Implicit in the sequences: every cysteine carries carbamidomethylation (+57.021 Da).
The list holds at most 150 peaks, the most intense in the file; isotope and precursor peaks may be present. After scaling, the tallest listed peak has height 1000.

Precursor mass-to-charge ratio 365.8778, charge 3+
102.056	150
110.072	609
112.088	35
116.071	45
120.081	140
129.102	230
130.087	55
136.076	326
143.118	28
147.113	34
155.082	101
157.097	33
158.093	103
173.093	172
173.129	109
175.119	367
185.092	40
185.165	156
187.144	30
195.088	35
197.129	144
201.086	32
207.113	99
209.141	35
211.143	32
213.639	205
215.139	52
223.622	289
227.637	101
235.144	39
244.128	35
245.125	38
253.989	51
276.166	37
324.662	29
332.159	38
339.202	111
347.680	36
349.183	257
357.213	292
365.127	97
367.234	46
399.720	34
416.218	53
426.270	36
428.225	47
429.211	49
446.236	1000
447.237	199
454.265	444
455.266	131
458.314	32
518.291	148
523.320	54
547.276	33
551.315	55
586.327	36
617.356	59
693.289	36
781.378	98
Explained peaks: 175.119: y1 +R, 349.183: y3 +SS, 446.236: y4 +P, 223.622: y4²⁺, 244.128: b2 +DK, 357.213: b3 +L, 454.265: b4 +P, 227.637: b4²⁺, 551.315: b5 +P, 276.166: b5²⁺, 158.093: y1-NH3, 245.125: y2-NH3, 332.159: y3-NH3, 428.225: y4-H2O, 429.211: y4-NH3, 339.202: b3-H2O, 426.270: a4, 523.320: a5, 157.097: internal PS-CO, 185.092: internal PS, 197.129: internal PV, 211.143: internal LP, 112.088: immonium R-NH3, 447.237: y4 M+1, 455.266: b4 M+1
Rank 1: DKLPPVPSSR, probability 0.99
Chemical formula: C48H82N14O15; Monoisotopic mass: 1094.6084 Da; Precursor mass error: +2.9 ppm; Share of listed intensity explained: 53%; Bond coverage: 7 of 9; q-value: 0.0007; Precursor neutral mass: 1094.612 Da; Residues whose order the peaks leave open: D1-K2

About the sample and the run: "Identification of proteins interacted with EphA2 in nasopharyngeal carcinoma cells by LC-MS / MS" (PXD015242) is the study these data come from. The analysed material came from Homo sapiens. Digestion of the proteins employed trypsin. Tandem mass spectra were obtained on Q Exactive by means of HCD fragmentation.